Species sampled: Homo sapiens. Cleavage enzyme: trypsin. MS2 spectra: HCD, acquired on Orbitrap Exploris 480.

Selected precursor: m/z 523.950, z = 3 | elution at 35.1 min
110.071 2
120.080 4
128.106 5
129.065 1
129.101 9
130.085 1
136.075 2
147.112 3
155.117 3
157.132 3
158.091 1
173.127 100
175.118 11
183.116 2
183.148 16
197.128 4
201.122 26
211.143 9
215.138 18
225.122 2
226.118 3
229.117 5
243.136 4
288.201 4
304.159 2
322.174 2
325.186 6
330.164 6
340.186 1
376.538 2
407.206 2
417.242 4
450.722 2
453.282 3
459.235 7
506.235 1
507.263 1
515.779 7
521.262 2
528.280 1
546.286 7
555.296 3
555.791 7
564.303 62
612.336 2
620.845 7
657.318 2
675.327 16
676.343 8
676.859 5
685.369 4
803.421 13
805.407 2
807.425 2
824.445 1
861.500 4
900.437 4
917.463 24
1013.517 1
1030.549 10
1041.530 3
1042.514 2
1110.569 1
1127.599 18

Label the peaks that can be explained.
y1 at 175.118 | y2 at 304.159 | y3 at 417.242 | y4 at 546.286 | y5 at 675.327 | y6 at 803.421 | y7 at 917.463 | y7 2+ at 459.235 | y8 at 1030.549 | y8 2+ at 515.779 | y9 at 1127.599 | y9 2+ at 564.303 | y10 2+ at 620.845 | y11 2+ at 685.369 | b2 at 201.122 | b3 at 330.164 | y1-NH3 at 158.091 | y5-H2O at 657.318 | y7-NH3 at 900.437 | y7-NH3 2+ at 450.722 | y8-NH3 at 1013.517 | y8-NH3 2+ at 507.263 | y9-NH3 at 1110.569 | y9-H2O 2+ at 555.296 | y9-NH3 2+ at 555.791 | y10-NH3 2+ at 612.336 | y11-NH3 2+ at 676.859 | a2 at 173.127 | internal-LP-CO at 183.148 | internal-LP at 211.143 | internal-VE at 229.117 | internal-ELP-H2O at 322.174 | internal-PLN at 325.186 | internal-ELP at 340.186 | internal-PLNK at 453.282

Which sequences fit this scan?
TVELPLNKEEIER
Chance of being right: 0.99

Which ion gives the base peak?
Assignment for m/z 173.127: a2, i.e. the first 2 residues (TV), charge 1+, minus CO.

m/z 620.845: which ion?
The ion y10 2+ accounts for m/z 620.845: the last 10 residues (LPLNKEEIER), charge 2+.

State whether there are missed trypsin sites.
Count: 1. Location: after K8.

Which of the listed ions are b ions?
b2 and b3.